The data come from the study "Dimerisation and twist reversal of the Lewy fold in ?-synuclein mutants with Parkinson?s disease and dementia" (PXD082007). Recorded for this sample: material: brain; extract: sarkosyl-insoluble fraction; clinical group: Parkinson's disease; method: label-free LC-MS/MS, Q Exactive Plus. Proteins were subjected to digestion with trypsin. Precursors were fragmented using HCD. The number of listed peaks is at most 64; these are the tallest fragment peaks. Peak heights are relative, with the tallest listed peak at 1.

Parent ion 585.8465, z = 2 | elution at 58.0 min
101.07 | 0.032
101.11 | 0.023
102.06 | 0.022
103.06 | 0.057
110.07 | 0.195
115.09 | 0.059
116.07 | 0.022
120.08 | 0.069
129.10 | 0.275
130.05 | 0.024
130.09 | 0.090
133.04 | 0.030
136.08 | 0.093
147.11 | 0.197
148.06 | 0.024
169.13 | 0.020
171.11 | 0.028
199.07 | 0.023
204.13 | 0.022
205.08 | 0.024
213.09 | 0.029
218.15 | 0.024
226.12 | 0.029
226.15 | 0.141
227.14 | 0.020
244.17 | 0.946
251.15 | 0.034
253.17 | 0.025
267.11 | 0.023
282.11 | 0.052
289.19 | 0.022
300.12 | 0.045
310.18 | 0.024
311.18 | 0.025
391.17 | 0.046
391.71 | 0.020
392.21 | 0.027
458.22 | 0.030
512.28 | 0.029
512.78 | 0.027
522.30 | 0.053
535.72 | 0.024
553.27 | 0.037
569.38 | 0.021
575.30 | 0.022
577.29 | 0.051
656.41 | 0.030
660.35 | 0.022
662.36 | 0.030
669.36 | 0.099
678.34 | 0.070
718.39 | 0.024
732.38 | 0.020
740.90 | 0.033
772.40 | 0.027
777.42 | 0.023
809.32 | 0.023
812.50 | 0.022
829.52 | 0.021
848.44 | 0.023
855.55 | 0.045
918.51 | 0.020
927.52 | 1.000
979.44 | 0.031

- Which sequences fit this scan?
  LRSIVSVGDPK (confident, 99%)

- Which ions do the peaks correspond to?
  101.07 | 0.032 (unassigned)
101.11 | 0.023 (immonium K)
102.06 | 0.022 (unassigned)
103.06 | 0.057 (unassigned)
110.07 | 0.195 (unassigned)
115.09 | 0.059 (unassigned)
116.07 | 0.022 (unassigned)
120.08 | 0.069 (unassigned)
129.10 | 0.275 (y1-H2O)
130.05 | 0.024 (unassigned)
130.09 | 0.090 (y1-NH3)
133.04 | 0.030 (unassigned)
136.08 | 0.093 (unassigned)
147.11 | 0.197 (y1)
148.06 | 0.024 (unassigned)
169.13 | 0.020 (unassigned)
171.11 | 0.028 (unassigned)
199.07 | 0.023 (unassigned)
204.13 | 0.022 (unassigned)
205.08 | 0.024 (unassigned)
213.09 | 0.029 (int DP)
218.15 | 0.024 (unassigned)
226.12 | 0.029 (unassigned)
226.15 | 0.141 (y2-H2O)
227.14 | 0.020 (y2-NH3)
244.17 | 0.946 (y2)
251.15 | 0.034 (unassigned)
253.17 | 0.025 (b2-NH3)
267.11 | 0.023 (unassigned)
282.11 | 0.052 (unassigned)
289.19 | 0.022 (unassigned)
300.12 | 0.045 (unassigned)
310.18 | 0.024 (unassigned)
311.18 | 0.025 (unassigned)
391.17 | 0.046 (unassigned)
391.71 | 0.020 (unassigned)
392.21 | 0.027 (unassigned)
458.22 | 0.030 (unassigned)
512.28 | 0.029 (unassigned)
512.78 | 0.027 (unassigned)
522.30 | 0.053 (unassigned)
535.72 | 0.024 (unassigned)
553.27 | 0.037 (unassigned)
569.38 | 0.021 (b5)
575.30 | 0.022 (unassigned)
577.29 | 0.051 (unassigned)
656.41 | 0.030 (b6)
660.35 | 0.022 (unassigned)
662.36 | 0.030 (unassigned)
669.36 | 0.099 (unassigned)
678.34 | 0.070 (unassigned)
718.39 | 0.024 (unassigned)
732.38 | 0.020 (unassigned)
740.90 | 0.033 (unassigned)
772.40 | 0.027 (unassigned)
777.42 | 0.023 (unassigned)
809.32 | 0.023 (unassigned)
812.50 | 0.022 (b8)
829.52 | 0.021 (unassigned)
848.44 | 0.023 (unassigned)
855.55 | 0.045 (unassigned)
918.51 | 0.020 (unassigned)
927.52 | 1.000 (b9)
979.44 | 0.031 (unassigned)

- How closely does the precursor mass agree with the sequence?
  The theoretical value, m/z 585.8457, yields a relative error of +1.4 ppm.

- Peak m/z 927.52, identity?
  The peak at m/z 927.52 belongs to b9, i.e. the first 9 residues (LRSIVSVGD), charge 1+.

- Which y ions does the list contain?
  y1 and y2.